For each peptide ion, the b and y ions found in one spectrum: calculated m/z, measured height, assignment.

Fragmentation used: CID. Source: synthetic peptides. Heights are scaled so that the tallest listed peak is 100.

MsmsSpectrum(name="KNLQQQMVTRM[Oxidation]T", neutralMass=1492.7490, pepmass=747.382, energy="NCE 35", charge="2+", mz=[243.145,267.101,356.229,423.202,441.712,484.288,485.761,524.250,569.771,612.346,614.335,623.318,626.313,683.334,687.853,740.405,754.359,871.445,882.417,970.514,1010.476,1071.562,1138.534,1227.663,1251.618,1365.661], y=[7,4,11,25,18,14,7,82,7,29,50,61,4,50,100,4,18,25,43,43,43,18,29,7,29,32], label=["b(2)","y(2)","b(3)","y(3)","y(7)++","b(4)","b(8)++","y(4)","y(9)++","b(5)","b(10)++","y(5)","y(10)++","y(11)++","b(11)++","b(6)","y(6)","b(7)","y(7)","b(8)","y(8)","b(9)","y(9)","b(10)","y(10)","y(11)"])

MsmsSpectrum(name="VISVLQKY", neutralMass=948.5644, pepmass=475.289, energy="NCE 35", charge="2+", mz=[182.081,213.160,300.192,310.176,384.753,399.260,438.235,512.344,551.319,640.403,650.387,737.419,768.498], y=[36,28,6,9,13,4,8,6,17,9,8,100,75], label=["y(1)","b(2)","b(3)","y(2)","b(7)++","b(4)","y(3)","b(5)","y(4)","b(6)","y(5)","y(6)","b(7)"])

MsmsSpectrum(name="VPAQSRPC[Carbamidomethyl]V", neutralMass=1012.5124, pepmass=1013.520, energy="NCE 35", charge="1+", mz=[375.170,396.224,483.256,618.303,639.357,746.361,817.398,896.441,914.451], y=[4,3,3,2,32,3,5,8,100], label=["y(3)","b(4)","b(5)","y(5)","b(6)","y(6)","y(7)","b(8)","y(8)"])

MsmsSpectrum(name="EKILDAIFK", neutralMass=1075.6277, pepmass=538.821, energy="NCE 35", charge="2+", mz=[239.655,258.145,294.181,335.692,353.710,371.229,407.265,410.252,465.768,474.300,478.302,484.313,593.329,599.340,670.377,706.413,783.461,819.497,930.529,947.592], y=[42,9,12,5,5,22,6,3,18,28,42,5,30,18,1,58,4,100,7,1], label=["y(4)++","b(2)","y(2)","b(6)++","y(6)++","b(3)","y(3)","y(7)++","b(8)++","y(8)++","y(4)","b(4)","y(5)","b(5)","b(6)","y(6)","b(7)","y(7)","b(8)","y(8)"])

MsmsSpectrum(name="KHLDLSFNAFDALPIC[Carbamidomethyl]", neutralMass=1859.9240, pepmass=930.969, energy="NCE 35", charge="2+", mz=[379.245,389.185,494.272,502.269,573.307,607.356,680.338,688.333,694.388,736.880,785.407,835.402,841.949,906.439,955.500,1020.482,1026.537,1167.550,1173.605,1254.582,1288.632,1359.669,1472.753,1682.890], y=[1,52,2,6,2,5,7,1,3,26,25,3,68,1,4,2,6,1,8,2,9,10,100,1], label=["b(3)","y(3)","b(4)","y(4)","y(5)","b(5)","b(12)++","y(6)","b(6)","b(13)++","b(14)++","y(7)","b(15)++","y(8)","b(8)","y(9)","b(9)","y(10)","b(10)","y(11)","b(11)","b(12)","b(13)","b(15)"])

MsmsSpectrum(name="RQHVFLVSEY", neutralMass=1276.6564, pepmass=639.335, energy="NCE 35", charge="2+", mz=[182.081,285.167,311.124,334.685,391.227,398.156,422.226,440.761,484.277,497.224,521.294,548.799,610.308,668.363,757.377,781.447,856.445,880.515,967.547,993.504,1096.590], y=[2,2,4,7,24,21,7,45,16,10,28,71,8,20,10,34,2,100,16,3,4], label=["y(1)","b(2)","y(2)","b(5)++","b(6)++","y(3)","b(3)","b(7)++","b(8)++","y(4)","b(4)","b(9)++","y(5)","b(5)","y(6)","b(6)","y(7)","b(7)","b(8)","y(8)","b(9)"])

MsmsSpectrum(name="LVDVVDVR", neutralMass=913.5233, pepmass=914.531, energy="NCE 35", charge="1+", mz=[274.187,328.187,389.214,427.255,488.283,526.324,587.351,641.350,702.378,740.419,801.446], y=[48,5,4,6,4,4,100,10,7,7,2], label=["y(2)","b(3)","y(3)","b(4)","y(4)","b(5)","y(5)","b(6)","y(6)","b(7)","y(7)"])

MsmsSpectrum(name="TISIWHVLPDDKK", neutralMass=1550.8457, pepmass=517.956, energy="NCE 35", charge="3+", mz=[215.139,275.208,475.777,569.306,602.314,625.848,639.330,669.364], y=[6,1,1,1,3,1,1,100], label=["b(2)","y(2)","b(8)++","y(9)++","y(5)","y(10)++","b(11)++","y(11)++"])

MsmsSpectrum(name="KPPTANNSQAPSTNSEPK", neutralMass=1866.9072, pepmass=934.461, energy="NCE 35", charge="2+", mz=[460.240,495.293,574.283,675.331,687.318,723.378,762.363,810.410,812.882,821.887,859.416,861.408,870.413,938.469,1009.506,1058.511,1106.559,1145.543,1193.591,1259.586,1294.639,1373.629,1408.682,1444.666,1495.714,1545.714,1624.756,1642.767], y=[4,1,3,5,3,2,2,5,3,8,38,5,100,2,33,3,1,5,2,4,3,5,4,4,1,5,31,7], label=["y(4)","b(5)","y(5)","y(6)","y(13)++","b(7)","y(7)","b(8)","b(16)++","y(16)++","y(8)","b(17)++","y(17)++","b(9)","b(10)","y(10)","b(11)","y(11)","b(12)","y(12)","b(13)","y(13)","b(14)","y(14)","b(15)","y(15)","b(16)","y(16)"])

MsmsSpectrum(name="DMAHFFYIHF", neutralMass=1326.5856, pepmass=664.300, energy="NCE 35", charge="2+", mz=[247.075,303.145,416.229,455.171,456.689,505.748,513.231,541.266,579.293,581.761,602.239,606.787,726.361,749.308,873.429,912.371,1010.488,1025.455,1081.525], y=[2,22,5,15,3,40,2,27,12,100,19,17,22,13,35,19,10,63,5], label=["b(2)","y(2)","y(3)","b(4)","b(7)++","y(7)++","b(8)++","y(8)++","y(4)","b(9)++","b(5)","y(9)++","y(5)","b(6)","y(6)","b(7)","y(7)","b(8)","y(8)"])

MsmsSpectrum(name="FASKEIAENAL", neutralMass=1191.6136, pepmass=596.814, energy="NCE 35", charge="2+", mz=[203.139,219.113,306.145,317.182,434.240,446.225,487.761,495.748,517.262,523.280,531.267,563.282,630.346,676.366,747.404,759.388,876.446,887.483,974.515,990.489,1061.526], y=[4,4,1,9,2,9,2,20,44,20,100,4,2,34,20,2,27,1,11,10,6], label=["y(2)","b(2)","b(3)","y(3)","b(4)","y(4)","y(9)++","b(9)++","y(5)","y(10)++","b(10)++","b(5)","y(6)","b(6)","b(7)","y(7)","b(8)","y(8)","y(9)","b(9)","b(10)"])

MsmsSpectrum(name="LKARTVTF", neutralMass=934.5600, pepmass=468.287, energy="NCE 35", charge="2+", mz=[166.086,242.186,267.134,312.179,313.223,335.224,347.698,366.202,385.748,411.745,570.372,623.351,669.441,694.388,770.488,822.483], y=[19,10,23,6,4,8,6,3,100,24,2,7,38,80,17,3], label=["y(1)","b(2)","y(2)","y(5)++","b(3)","b(6)++","y(6)++","y(3)","b(7)++","y(7)++","b(5)","y(5)","b(6)","y(6)","b(7)","y(7)"])

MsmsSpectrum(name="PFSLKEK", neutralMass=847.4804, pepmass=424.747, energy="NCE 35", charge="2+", mz=[147.113,245.128,276.155,332.160,351.695,376.221,404.250,445.245,517.334,573.340,604.366,702.382,751.435], y=[5,29,5,8,1,6,5,2,8,5,100,9,30], label=["y(1)","b(2)","y(2)","b(3)","b(6)++","y(6)++","y(3)","b(4)","y(4)","b(5)","y(5)","b(6)","y(6)"])

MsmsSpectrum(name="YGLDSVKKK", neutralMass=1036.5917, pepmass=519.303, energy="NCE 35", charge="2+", mz=[147.113,221.092,275.208,295.205,334.176,352.719,403.303,409.261,437.771,446.250,449.203,502.371,536.235,589.403,635.304,704.430,763.398,817.514,874.536,891.493], y=[5,41,24,5,17,7,22,49,85,7,73,29,5,100,17,88,22,24,29,93], label=["y(1)","b(2)","y(2)","y(5)++","b(3)","y(6)++","y(3)","y(7)++","y(8)++","b(8)++","b(4)","y(4)","b(5)","y(5)","b(6)","y(6)","b(7)","y(7)","y(8)","b(8)"])